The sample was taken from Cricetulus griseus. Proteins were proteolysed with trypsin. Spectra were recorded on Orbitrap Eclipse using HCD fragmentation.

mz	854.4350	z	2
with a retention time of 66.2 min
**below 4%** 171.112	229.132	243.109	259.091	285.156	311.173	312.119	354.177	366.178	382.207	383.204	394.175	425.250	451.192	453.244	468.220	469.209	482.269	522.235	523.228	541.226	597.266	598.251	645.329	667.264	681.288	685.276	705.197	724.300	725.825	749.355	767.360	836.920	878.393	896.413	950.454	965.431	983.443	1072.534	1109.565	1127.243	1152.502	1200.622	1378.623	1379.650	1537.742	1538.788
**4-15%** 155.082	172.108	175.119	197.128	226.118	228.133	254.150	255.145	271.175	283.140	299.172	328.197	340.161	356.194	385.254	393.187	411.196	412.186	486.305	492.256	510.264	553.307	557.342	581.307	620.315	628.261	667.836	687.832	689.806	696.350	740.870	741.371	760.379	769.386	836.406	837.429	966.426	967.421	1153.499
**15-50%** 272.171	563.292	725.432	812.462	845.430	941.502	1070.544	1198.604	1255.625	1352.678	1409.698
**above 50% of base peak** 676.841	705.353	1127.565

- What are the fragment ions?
  y1	175.12
y2	272.17
y3	385.25
y4	486.31
y5	557.34
y7	725.43
y8	812.46
y9	941.50
y10	1070.54
y11	1127.57
y12	1198.60
y13	1255.63
y14	1352.68
y14++	676.84
y15	1409.70
y15++	705.35
y16++	740.87
y17	1537.74
y17++	769.39
b2	171.11
b3	228.13
b4	299.17
b5	356.19
b6	453.24
b7	510.26
b8	581.31
b10	767.36
b11	896.41
b12	983.44
y2-NH3	255.15
y11-H2O	1109.57
y14-H2O++	667.84
y15-H2O++	696.35
y17-H2O++	760.38
b7-H2O	492.26
b8-H2O	563.29
b9-H2O	620.32
b10-H2O	749.36
b11-H2O	878.39
b12-H2O	965.43
a4	271.18
a5	328.20
a6	425.25
a7	482.27
a8	553.31
precursor-H2O++	845.43
internal GP	155.08
internal AGP	226.12
internal EE	259.09
internal GAGP	283.14
internal PGAGEE	541.23
y16++ M+1	741.37

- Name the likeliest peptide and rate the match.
  GLGAGPGAGEESPAATLPR (prob. 99%)

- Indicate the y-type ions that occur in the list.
  y1, y2, y3, y4, y5, y7, y8, y9, y10, y11, y12, y13, y14, y15, y16 and y17.

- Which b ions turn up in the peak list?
  b2, b3, b4, b5, b6, b7, b8, b10, b11 and b12.

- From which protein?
  Membrane-associated progesterone receptor component 2 isoform X2 (Pgrmc2, A0A8C2MME9), residues 76 to 94.

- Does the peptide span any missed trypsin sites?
  Missed sites: 0.